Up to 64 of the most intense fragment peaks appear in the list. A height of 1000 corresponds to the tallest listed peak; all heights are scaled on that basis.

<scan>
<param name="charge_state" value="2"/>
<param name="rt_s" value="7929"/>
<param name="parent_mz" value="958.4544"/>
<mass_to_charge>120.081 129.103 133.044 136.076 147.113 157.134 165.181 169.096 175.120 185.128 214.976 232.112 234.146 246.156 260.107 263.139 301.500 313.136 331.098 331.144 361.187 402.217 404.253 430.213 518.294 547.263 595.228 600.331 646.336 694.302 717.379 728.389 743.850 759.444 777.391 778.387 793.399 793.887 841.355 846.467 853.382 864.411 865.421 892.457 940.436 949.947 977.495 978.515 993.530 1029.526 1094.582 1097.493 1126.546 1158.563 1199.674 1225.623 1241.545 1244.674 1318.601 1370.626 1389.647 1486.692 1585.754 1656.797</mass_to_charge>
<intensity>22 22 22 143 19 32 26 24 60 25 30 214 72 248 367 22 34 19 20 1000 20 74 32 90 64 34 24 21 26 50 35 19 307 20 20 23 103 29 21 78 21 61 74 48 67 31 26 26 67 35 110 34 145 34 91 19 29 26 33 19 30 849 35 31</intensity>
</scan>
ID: C[+57.0215]VAVPAC[+57.0215]EHVFVWDAR - 99%
Share of listed intensity explained: 69%
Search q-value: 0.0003
Neutral mass: 1914.894 Da
Order not fixed by the main ion series: C1-V2, H9-V10
Identified fragments: y_1 at 175.120, y_2 at 246.156, y_3 at 361.187, y_4 at 547.263, y_5 at 646.336, y_6 at 793.399, y_8 at 1029.526, y_9 at 1158.563, y_10 at 1318.601, y_11 at 1389.647, y_12 at 1486.692, y_12^2 at 743.850, y_13 at 1585.754, y_14 at 1656.797, b_2 at 260.107, b_3 at 331.144, b_4 at 430.213, b_3-H2O at 313.136, a_1 at 133.044, a_2 at 232.112, a_4 at 402.217, prec-NH3^2 at 949.947, internal PA at 169.096, internal PAC[+57.0215]EH at 595.228, internal PAC[+57.0215]EHV at 694.302, imm. F at 120.081

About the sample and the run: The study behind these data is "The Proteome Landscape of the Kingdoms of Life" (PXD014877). Sample conditions: organism: Gallus gallus; fraction: high-pH fraction 7. Proteins were subjected to digestion with trypsin. Instrument and fragmentation method: Q Exactive, HCD.